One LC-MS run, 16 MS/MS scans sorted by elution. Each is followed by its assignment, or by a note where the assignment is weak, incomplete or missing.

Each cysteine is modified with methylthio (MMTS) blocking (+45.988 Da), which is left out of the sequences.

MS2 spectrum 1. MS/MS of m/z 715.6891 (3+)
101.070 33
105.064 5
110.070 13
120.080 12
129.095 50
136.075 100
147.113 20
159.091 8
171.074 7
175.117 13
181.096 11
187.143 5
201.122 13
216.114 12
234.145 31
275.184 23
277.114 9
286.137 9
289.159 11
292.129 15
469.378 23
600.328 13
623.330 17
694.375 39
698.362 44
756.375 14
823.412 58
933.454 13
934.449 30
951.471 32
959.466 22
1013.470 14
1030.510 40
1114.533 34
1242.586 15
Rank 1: KQTIESSQGAYQEAFEISK with an M+1 precursor
Estimated probability: 99%
Intensity explained: 71% | Cleavages seen: 10 of 18 | Measured neutral mass: 2144.045 Da (M+1 peak)
Ion assignments:
mz,ion
136.075,Y immonium
823.412,y7+
1030.510,b10+
694.375,y6+
1114.533,y9+
101.070,Q immonium
951.471,y8+
234.145,y2+
934.449,y8-NH3+
959.466,b9+
147.113,y1+
623.330,y5+
1242.586,y11+
292.129,int. YQ
756.375,b7-H2O+
1013.470,b10-NH3+
201.122,int. IS
933.454,y8-H2O+
600.328,b5+
120.080,b2-H2O++
277.114,int. FE

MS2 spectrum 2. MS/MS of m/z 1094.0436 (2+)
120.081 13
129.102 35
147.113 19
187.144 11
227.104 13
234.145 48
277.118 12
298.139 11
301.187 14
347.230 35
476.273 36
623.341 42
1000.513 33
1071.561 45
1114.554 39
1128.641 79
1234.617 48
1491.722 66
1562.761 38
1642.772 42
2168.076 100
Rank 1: KATIENSQQAYQEAFEISK with an M+2 precursor
Estimated probability: 99%
Intensity explained: 73% | Cleavages seen: 11 of 18 | Measured neutral mass: 2186.073 Da (M+2 peak)
Ion assignments:
mz,ion
1491.722,b13+
234.145,y2+
1234.617,b11+
1071.561,b10+
623.341,y5+
1642.772,y14+
1114.554,y9+
1562.761,b14+
476.273,y4+
347.230,y3+
129.102,y1-H2O+
1000.513,b9+
147.113,y1+
301.187,b3+
120.081,F immonium
277.118,int. FE

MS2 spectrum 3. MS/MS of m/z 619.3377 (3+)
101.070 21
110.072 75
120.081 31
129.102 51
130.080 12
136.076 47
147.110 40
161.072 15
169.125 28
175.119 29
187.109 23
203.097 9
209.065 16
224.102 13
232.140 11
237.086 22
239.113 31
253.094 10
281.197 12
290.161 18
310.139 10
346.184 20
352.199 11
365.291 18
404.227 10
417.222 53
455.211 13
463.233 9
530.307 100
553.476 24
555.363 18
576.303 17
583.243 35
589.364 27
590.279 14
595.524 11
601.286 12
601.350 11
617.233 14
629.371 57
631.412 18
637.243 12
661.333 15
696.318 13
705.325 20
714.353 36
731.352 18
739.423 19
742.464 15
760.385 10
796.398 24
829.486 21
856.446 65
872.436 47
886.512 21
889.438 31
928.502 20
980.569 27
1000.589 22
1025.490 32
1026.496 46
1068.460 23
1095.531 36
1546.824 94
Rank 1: TSTKPEIDPGSLVIAGNR with an M+1 precursor
Estimated probability: 99%
Intensity explained: 24% | Cleavages seen: 9 of 17 | From protein: ZP domain-containing protein (AOXY_G38735, A0AAD8CCW3) | Measured neutral mass: 1854.991 Da (M+1 peak)
Ion assignments:
mz,ion
530.307,y5+
629.371,y6+
417.222,y4+
872.436,b8+
1095.531,b11-H2O+
175.119,y1+
829.486,y8+
886.512,y9+
346.184,y3+
742.464,y7+
455.211,int. PEID

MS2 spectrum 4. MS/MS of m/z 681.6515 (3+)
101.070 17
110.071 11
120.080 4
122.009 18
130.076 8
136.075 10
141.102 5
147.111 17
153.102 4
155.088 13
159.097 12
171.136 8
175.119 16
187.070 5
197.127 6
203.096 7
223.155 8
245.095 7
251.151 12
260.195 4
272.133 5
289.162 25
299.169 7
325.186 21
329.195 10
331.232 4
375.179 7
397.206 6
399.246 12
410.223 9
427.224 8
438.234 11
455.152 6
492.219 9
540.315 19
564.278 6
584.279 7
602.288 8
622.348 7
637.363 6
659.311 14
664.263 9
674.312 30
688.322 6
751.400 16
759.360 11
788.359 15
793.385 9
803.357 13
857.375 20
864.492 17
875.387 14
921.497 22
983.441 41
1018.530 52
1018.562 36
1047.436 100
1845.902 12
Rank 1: HITSYGESCPGLEQYAIK with an M+1 precursor
Estimated probability: 99%
Intensity explained: 32% | Cleavages seen: 13 of 17 | From protein: T-complex protein 1 subunit theta (CCT8, A0AAD8G4Y2) | Measured neutral mass: 2041.933 Da (M+1 peak)
Ion assignments:
mz,ion
1018.562,y9+
921.497,y8+
857.375,b8-H2O+
864.492,y7+
101.070,Q immonium
147.111,y1+
751.400,y6+
788.359,b7+
875.387,b8+
659.311,b6+
251.151,b2+
110.071,H immonium
136.075,Y immonium
602.288,b5+
223.155,a2+
622.348,y5+
584.279,y10++
397.206,int. PGLE
331.232,y3+
260.195,y2+

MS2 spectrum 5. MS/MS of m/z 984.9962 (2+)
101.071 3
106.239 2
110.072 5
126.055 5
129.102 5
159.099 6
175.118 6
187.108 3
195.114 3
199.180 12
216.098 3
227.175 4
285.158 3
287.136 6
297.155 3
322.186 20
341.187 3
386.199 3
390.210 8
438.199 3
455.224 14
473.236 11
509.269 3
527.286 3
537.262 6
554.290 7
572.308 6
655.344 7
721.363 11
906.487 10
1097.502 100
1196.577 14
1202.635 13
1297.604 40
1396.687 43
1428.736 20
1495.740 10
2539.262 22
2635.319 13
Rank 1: SVTNAVVTVPAYFNDSQR with an M+1 precursor
Estimated probability: 99%
Intensity explained: 63% | Cleavages seen: 9 of 17 | Measured neutral mass: 1967.978 Da (M+1 peak)
Ion assignments:
mz,ion
1097.502,y9+
1396.687,y12+
1297.604,y11+
1196.577,y10+
455.224,b5-H2O+
1202.635,b12+
473.236,b5+
1495.740,y13+
390.210,y3+
554.290,b6-H2O+
572.308,b6+
175.118,y1+
287.136,int. TNA
216.098,int. TN
187.108,b2+
285.158,int. NAV
101.071,Q immonium

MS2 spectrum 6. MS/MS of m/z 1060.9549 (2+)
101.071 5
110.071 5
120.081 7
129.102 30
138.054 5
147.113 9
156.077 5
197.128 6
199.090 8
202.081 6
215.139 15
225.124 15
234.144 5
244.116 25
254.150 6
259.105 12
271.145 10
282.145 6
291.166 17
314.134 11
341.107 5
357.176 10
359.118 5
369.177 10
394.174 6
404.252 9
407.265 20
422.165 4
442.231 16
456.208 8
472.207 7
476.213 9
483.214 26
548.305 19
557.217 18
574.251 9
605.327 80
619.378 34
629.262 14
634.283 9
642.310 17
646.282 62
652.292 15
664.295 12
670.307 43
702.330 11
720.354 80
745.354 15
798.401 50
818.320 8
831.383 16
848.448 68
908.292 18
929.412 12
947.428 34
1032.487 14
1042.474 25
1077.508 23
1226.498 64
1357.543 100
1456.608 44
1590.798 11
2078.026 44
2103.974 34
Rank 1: ELGSNYVMCEVEN[+0.9840]GGSLGSK with an M+1 precursor
Estimated probability: 90%
Intensity explained: 51% | Cleavages seen: 11 of 19 | Measured neutral mass: 2119.895 Da (M+1 peak)
Ion assignments:
mz,ion
1357.543,y13+
605.327,y7+
720.354,y8+
1226.498,y12+
646.282,b6-H2O+
1456.608,y14+
129.102,y1-H2O+
483.214,b5-H2O+
1077.508,y11+
548.305,y6+
291.166,y3+
831.383,y9-H2O+
745.354,b7-H2O+
225.124,b2-H2O+
215.139,a2+
259.105,int. GSN
664.295,b6+
369.177,b4-H2O+
404.252,y4+
147.113,y1+
282.145,b3-H2O+
202.081,int. SN
234.144,y2+
359.118,int. EN[+0.9840]GG
422.165,int. GSNY

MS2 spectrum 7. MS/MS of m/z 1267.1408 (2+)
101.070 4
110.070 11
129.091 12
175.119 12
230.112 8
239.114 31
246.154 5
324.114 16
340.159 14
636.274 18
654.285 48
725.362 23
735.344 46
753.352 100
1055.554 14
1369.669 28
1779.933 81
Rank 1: THTQDAVPLSLGQEFSGYVQQVK with an M+1 precursor
Estimated probability: 90%
Intensity explained: 90% | Cleavages seen: 6 of 22 | Measured neutral mass: 2532.267 Da (M+1 peak)
Ion assignments:
mz,ion
753.352,b7+
1779.933,y16+
654.285,b6+
735.344,b7-H2O+
239.114,b2+
1369.669,y12+
725.362,a7+
636.274,b6-H2O+
340.159,b3+
1055.554,y9+
110.070,H immonium
230.112,int. TQ
101.070,Q immonium

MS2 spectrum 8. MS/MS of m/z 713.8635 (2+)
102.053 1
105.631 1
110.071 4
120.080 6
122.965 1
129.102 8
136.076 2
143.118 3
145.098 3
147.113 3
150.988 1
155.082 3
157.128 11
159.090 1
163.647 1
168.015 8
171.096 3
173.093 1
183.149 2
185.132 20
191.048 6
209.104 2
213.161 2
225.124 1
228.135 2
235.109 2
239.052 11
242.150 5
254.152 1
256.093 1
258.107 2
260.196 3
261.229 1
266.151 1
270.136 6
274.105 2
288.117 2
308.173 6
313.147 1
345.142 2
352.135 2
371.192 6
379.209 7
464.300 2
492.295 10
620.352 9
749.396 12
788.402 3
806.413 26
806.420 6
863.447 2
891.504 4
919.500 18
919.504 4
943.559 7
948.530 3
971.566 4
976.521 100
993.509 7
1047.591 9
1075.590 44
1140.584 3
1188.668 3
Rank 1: VAHALQEGLGVIAC
Estimated probability: 99%
Intensity explained: 70% | Cleavages seen: 11 of 13 | Measured neutral mass: 1425.712 Da
Ion assignments:
mz,ion
976.521,b10+
1075.590,b11+
806.413,b8+
919.500,b9+
749.396,b7+
239.052,y2+
492.295,b5+
620.352,b6+
1047.591,a11+
168.015,y1+
379.209,b4+
308.173,b3+
371.192,int. LQE
242.150,int. LQ
891.504,a9+
110.071,H immonium
948.530,a10+
1188.668,b12+
788.402,b8-H2O+
143.118,a2+
464.300,a5+
352.135,y3+
213.161,int. VI
228.135,int. GLG
258.107,int. QE
209.104,int. AH

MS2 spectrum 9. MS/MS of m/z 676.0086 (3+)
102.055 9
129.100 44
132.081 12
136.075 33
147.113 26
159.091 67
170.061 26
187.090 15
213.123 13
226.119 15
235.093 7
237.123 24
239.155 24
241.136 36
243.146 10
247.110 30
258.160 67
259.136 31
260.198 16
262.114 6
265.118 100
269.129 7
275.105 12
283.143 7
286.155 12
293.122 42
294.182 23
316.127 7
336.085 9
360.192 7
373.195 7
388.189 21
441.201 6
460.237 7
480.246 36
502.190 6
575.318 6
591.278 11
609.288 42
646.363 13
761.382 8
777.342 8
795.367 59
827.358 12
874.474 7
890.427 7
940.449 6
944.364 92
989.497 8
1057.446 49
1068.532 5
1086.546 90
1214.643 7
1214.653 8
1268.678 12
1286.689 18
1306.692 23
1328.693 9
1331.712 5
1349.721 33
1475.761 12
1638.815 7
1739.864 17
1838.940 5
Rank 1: WVTYFNKPDIDAWELK with an M+1 precursor
Estimated probability: 99%
Intensity explained: 31% | Cleavages seen: 14 of 15 | Measured neutral mass: 2025.004 Da (M+1 peak)
Ion assignments:
mz,ion
1086.546,y9+
258.160,a2+
159.091,W immonium
136.075,Y immonium
147.113,y1+
1739.864,y14+
260.198,y2+
646.363,y5+
1475.761,y12+
286.155,b2+
1328.693,y11+
102.055,E immonium
989.497,y8+
761.382,y6+
874.474,y7+
1638.815,y13+
1214.643,y10+
502.190,int. DAWE
575.318,y4+
441.201,int. PDID
1838.940,y15+
1068.532,y9-H2O+

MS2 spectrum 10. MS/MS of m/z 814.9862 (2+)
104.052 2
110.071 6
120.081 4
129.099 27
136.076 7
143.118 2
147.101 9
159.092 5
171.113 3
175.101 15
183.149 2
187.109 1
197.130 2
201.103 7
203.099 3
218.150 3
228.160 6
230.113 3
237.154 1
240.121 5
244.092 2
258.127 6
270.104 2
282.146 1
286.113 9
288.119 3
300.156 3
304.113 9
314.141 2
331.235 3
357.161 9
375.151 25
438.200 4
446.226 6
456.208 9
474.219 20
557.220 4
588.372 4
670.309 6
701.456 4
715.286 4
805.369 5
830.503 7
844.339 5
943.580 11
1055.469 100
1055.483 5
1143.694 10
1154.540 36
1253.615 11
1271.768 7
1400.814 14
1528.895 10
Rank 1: VKEQSILELGSLLAK with an M+1 precursor
Estimated probability: 99%
Intensity explained: 15% | Cleavages seen: 10 of 14 | Measured neutral mass: 1627.958 Da (M+1 peak)
Ion assignments:
mz,ion
1400.814,y13+
943.580,y9+
1143.694,y11+
1528.895,y14+
830.503,y8+
1271.768,y12+
701.456,y7+
588.372,y6+
218.150,y2+
331.235,y3+

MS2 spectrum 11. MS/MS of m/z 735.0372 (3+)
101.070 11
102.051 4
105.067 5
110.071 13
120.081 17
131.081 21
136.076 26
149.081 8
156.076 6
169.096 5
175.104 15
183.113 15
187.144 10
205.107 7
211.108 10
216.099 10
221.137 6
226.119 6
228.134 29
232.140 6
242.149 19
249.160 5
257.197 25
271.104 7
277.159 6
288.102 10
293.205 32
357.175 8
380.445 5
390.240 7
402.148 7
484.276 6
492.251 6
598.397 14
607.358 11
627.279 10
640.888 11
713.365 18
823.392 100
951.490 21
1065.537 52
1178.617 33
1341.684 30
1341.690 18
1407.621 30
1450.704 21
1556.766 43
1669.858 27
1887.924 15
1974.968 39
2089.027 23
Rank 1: INSSMLSQYINKPVCFVGR with an M+1 precursor
Estimated probability: 99%
Intensity explained: 57% | Cleavages seen: 12 of 18 | Measured neutral mass: 2202.090 Da (M+1 peak)
Ion assignments:
mz,ion
823.392,y7+
1065.537,y9+
1556.766,y13+
1974.968,y17+
1178.617,y10+
1341.684,y11+
228.134,b2+
1669.858,y14+
136.076,Y immonium
2089.027,y18+
951.490,y8+
120.081,F immonium
1887.924,y16+
101.070,Q immonium
216.099,int. SQ
211.108,b2-NH3+
627.279,y5+
232.140,y2+

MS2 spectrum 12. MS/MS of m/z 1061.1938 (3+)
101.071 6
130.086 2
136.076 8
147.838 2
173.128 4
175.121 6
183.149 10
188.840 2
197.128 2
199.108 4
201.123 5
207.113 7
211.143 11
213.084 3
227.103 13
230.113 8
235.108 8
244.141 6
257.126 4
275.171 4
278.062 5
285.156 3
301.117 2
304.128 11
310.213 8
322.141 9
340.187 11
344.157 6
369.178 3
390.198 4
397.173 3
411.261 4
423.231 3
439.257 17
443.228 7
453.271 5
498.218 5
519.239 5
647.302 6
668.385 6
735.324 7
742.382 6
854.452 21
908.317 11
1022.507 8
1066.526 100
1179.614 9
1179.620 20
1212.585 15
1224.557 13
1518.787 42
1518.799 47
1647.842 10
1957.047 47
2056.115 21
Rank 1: YASICQQN[+0.9840]GIVPIVEPEILPDGEHDLKR with an M+1 precursor
Estimated probability: 75%
Other candidates: YASICQ[+0.9840]QNGIVPIVEPEILPDGEHDLKR with an M+1 precursor 5%; YASICQQ[+0.9840]NGIVPIVEPEILPDGEHDLKR with an M+1 precursor 5%
Measured neutral mass: 3180.560 Da (M+1 peak)
Ion assignments (best match):
mz,ion
1066.526,y9+
1957.047,y17+
1518.787,y13+
854.452,y7+
2056.115,y18+
439.257,int. PIVE
1224.557,b11+
227.103,int. EP
304.128,b3-H2O+
211.143,int. PI
340.187,int. PEI
1647.842,y14+
183.149,int. PI-CO
1179.614,y10+
322.141,b3+
136.076,Y immonium
310.213,int. IVP
235.108,b2+
207.113,a2+
175.121,y1+
101.071,Q immonium
668.385,y5+
278.062,int. CQ
201.123,int. SI
453.271,int. PEIL
173.128,int. SI-CO
199.108,int. EP-CO
257.126,int. QQ
197.128,int. VP
301.117,int. QN[+0.9840]G

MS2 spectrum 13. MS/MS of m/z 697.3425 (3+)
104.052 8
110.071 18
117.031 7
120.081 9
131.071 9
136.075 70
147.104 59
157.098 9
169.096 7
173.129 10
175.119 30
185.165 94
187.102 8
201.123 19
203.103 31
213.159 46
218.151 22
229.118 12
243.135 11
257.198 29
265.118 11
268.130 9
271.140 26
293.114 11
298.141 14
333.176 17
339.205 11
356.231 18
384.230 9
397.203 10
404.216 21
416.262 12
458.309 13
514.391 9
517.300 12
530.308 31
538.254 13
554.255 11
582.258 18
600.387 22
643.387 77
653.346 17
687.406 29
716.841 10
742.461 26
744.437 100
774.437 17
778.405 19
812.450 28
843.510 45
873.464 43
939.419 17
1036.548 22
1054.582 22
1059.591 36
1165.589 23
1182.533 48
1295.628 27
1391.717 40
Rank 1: IVEIDSHIGCAMSGLIADAK with an M+1 precursor
Estimated probability: 99%
Intensity explained: 27% | Cleavages seen: 10 of 19 | From protein: Proteasome subunit alpha type (PSMA5, A0AAD8CKR1) | Measured neutral mass: 2089.006 Da (M+1 peak)
Ion assignments:
mz,ion
185.165,a2+
1182.533,y12+
213.159,b2+
687.406,y7+
1295.628,y13+
218.151,y2+
404.216,y4+
201.123,y2-NH3+
110.071,H immonium
333.176,y3+
774.437,y8+
517.300,y5+
554.255,y11-H2O++
716.841,y14++
104.052,M immonium

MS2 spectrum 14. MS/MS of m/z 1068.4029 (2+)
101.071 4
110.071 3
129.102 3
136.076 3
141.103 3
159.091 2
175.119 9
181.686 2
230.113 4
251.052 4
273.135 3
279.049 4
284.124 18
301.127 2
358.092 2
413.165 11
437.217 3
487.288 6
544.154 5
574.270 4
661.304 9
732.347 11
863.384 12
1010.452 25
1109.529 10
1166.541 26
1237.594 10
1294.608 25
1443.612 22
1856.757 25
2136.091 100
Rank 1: ECPADECGAGVFMASHFDR with an M+2 precursor
Estimated probability: 99%
Intensity explained: 54% | Cleavages seen: 13 of 18 | Measured neutral mass: 2134.791 Da (M+2 peak)
Ion assignments:
mz,ion
1166.541,y10+
1010.452,y8+
1294.608,y12+
1443.612,y13+
284.124,int. PAD
863.384,y7+
732.347,y6+
1109.529,y9+
1237.594,y11+
175.119,y1+
661.304,y5+
544.154,b5-H2O+
574.270,y4+
251.052,a2+
279.049,b2+
110.071,H immonium
437.217,y3+
358.092,b3-H2O+

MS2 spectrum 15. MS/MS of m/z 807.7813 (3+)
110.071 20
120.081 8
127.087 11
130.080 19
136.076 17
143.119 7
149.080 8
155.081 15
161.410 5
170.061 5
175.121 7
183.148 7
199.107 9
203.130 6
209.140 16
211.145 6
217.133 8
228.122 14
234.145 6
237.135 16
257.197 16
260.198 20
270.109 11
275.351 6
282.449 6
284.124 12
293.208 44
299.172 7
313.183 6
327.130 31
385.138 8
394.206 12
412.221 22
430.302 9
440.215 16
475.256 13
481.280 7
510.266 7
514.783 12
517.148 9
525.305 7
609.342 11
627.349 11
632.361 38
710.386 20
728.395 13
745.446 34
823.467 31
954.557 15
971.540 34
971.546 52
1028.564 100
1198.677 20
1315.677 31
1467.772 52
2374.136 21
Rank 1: AGGIQTVTIIPGDGIGPEISDAVIK
Estimated probability: 90%
Intensity explained: 56% | Cleavages seen: 11 of 24 | From protein: Isocitrate dehydrogenase [NAD] subunit, mitochondrial (Idh3a, A0AAD8D1U2) | Measured neutral mass: 2420.322 Da
Ion assignments:
mz,ion
1028.564,y10+
1467.772,y15+
632.361,y6+
971.540,y9+
745.446,y7+
327.130,int. PGDG
823.467,b9-H2O+
1198.677,y12+
260.198,y2+
710.386,b8-H2O+
440.215,int. PGDGI
155.081,int. PG
954.557,b10+
728.395,b8+
514.783,y10++
284.124,int. GPE
270.109,int. PGD
127.087,int. PG-CO
627.349,b7+
609.342,b7-H2O+
430.302,y4+
299.172,b4+
510.266,b6-H2O+
183.148,int. IP-CO
211.145,int. IP

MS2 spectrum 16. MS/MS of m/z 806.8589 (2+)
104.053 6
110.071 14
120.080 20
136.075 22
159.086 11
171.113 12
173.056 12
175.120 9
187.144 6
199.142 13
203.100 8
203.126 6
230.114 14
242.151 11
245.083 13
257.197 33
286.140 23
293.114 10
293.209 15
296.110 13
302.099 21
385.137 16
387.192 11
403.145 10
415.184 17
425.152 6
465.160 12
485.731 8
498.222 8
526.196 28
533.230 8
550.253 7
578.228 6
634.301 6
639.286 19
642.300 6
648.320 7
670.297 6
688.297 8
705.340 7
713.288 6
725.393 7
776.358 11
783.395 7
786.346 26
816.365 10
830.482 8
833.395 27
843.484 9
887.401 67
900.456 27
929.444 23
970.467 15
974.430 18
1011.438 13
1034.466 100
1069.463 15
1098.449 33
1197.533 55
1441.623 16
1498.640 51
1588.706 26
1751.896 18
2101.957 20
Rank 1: IGDEYFTFITECK with an M+1 precursor
Estimated probability: 99%
Intensity explained: 47% | Cleavages seen: 11 of 12 | From protein: T-complex protein 1 subunit gamma (cct3, A0AAD8FUW3) | Measured neutral mass: 1611.703 Da (M+1 peak)
Ion assignments:
mz,ion
1034.466,y8+
887.401,y7+
1197.533,y9+
1498.640,y12+
526.196,y4+
786.346,y6+
286.140,b3+
136.075,Y immonium
302.099,int. GDE
120.080,F immonium
639.286,y5+
415.184,b4+
296.110,y2+
173.056,int. GD
465.160,int. GDEY
171.113,b2+
293.114,int. EY
425.152,y3+

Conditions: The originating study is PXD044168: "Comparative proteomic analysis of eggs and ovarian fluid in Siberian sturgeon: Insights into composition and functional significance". Species: Acipenser baerii. Protease used: trypsin. The peptides were measured on Orbitrap Exploris 480.